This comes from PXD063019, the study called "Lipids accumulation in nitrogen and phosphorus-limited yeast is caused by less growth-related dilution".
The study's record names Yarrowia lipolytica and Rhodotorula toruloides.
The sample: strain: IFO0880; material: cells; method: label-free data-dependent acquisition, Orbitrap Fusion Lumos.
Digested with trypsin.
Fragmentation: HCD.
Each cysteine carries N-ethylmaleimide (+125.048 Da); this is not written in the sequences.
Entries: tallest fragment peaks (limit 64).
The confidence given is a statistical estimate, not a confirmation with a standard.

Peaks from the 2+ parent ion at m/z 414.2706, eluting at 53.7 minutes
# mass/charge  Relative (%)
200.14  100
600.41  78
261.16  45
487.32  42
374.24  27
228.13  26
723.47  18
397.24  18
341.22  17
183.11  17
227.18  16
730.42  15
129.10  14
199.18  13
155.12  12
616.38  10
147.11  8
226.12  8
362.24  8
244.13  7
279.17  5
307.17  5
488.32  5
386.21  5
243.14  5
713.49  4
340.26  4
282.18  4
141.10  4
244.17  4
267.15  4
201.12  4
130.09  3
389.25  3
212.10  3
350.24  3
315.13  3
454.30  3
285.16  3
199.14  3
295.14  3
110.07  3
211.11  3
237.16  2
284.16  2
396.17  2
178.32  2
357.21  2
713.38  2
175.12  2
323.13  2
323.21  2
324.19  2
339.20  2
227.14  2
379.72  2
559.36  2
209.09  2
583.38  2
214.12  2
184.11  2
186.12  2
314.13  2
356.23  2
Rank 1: NLLLINK
Confidence: 99%
Other candidates: none in contention
Calculated monoisotopic mass: 826.5276 Da
Fragment assignments:
- 147.11: y1+
- 261.16: y2+
- 374.24: y3+
- 487.32: y4+
- 244.17: y4++
- 600.41: y5+
- 713.49: y6+
- 228.13: b2+
- 341.22: b3+
- 454.30: b4+
- 129.10: y1-H2O+
- 130.09: y1-NH3+
- 243.14: y2-H2O+
- 244.13: y2-NH3+
- 356.23: y3-H2O+
- 357.21: y3-NH3+
- 583.38: y5-NH3+
- 211.11: b2-NH3+
- 323.21: b3-H2O+
- 324.19: b3-NH3+
- 200.14: a2+
- 199.18: internal LL-CO
- 227.18: internal LL
- 340.26: internal LLL